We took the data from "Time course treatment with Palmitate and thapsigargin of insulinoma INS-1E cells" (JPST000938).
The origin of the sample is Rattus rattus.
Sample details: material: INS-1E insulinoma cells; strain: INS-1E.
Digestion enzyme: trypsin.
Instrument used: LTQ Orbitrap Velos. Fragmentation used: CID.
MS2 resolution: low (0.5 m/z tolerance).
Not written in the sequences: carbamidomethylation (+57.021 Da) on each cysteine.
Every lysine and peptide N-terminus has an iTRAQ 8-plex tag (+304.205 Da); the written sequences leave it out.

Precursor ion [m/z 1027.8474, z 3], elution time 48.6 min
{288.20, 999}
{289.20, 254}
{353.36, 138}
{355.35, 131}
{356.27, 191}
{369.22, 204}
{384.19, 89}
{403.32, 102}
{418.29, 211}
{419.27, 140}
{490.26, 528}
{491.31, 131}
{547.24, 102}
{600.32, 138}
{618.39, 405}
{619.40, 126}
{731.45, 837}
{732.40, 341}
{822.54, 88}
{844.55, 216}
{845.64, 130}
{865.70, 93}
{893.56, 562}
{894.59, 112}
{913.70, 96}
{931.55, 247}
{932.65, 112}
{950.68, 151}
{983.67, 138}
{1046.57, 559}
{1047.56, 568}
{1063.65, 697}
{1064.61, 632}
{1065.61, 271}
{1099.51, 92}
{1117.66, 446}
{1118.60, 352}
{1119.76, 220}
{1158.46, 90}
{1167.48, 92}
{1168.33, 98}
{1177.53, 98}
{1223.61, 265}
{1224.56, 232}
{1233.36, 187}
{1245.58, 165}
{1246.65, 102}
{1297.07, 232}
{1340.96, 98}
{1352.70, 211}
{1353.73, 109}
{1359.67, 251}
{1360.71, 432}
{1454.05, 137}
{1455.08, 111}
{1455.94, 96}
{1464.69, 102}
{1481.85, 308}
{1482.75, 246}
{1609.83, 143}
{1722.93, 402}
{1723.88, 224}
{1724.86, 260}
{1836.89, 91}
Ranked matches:
1. LQM(ox)EAGLCEEQLNQADSLLQSDIR: highly likely, 90%
Mods: oxidation on M3; Mass error: +4.6 ppm; Intensity explained: 68%; Backbone bonds with an ion: 20 of 23; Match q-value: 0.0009; Neutral mass: 3080.520 Da; Residues whose order the peaks leave open: Q2-E4, I23-R24
Matched peaks:
{288.20, 999} = y2
{289.20, 254} = ?
{353.36, 138} = ?
{355.35, 131} = ?
{356.27, 191} = ?
{369.22, 204} = ?
{384.19, 89} = ?
{403.32, 102} = y3
{418.29, 211} = b1
{419.27, 140} = ?
{490.26, 528} = y4
{491.31, 131} = y4 isotope
{547.24, 102} = ?
{600.32, 138} = y5-H2O
{618.39, 405} = y5
{619.40, 126} = y5 isotope
{731.45, 837} = y6
{732.40, 341} = y6 isotope
{822.54, 88} = b4
{844.55, 216} = y7
{845.64, 130} = y7 isotope
{865.70, 93} = y15^2
{893.56, 562} = b5
{894.59, 112} = b5 isotope
{913.70, 96} = ?
{931.55, 247} = y8
{932.65, 112} = y8 isotope
{950.68, 151} = b6
{983.67, 138} = ?
{1046.57, 559} = y9
{1047.56, 568} = ?
{1063.65, 697} = b7
{1064.61, 632} = ?
{1065.61, 271} = ?
{1099.51, 92} = ?
{1117.66, 446} = y10
{1118.60, 352} = y10 isotope
{1119.76, 220} = ?
{1158.46, 90} = ?
{1167.48, 92} = ?
{1168.33, 98} = ?
{1177.53, 98} = ?
{1223.61, 265} = b8
{1224.56, 232} = b8 isotope
{1233.36, 187} = ?
{1245.58, 165} = y11
{1246.65, 102} = y11 isotope
{1297.07, 232} = b20^2
{1340.96, 98} = ?
{1352.70, 211} = b9
{1353.73, 109} = b9 isotope
{1359.67, 251} = y12
{1360.71, 432} = ?
{1454.05, 137} = ?
{1455.08, 111} = ?
{1455.94, 96} = ?
{1464.69, 102} = b10-NH3
{1481.85, 308} = b10
{1482.75, 246} = b10 isotope
{1609.83, 143} = b11
{1722.93, 402} = b12
{1723.88, 224} = b12 isotope
{1724.86, 260} = ?
{1836.89, 91} = b13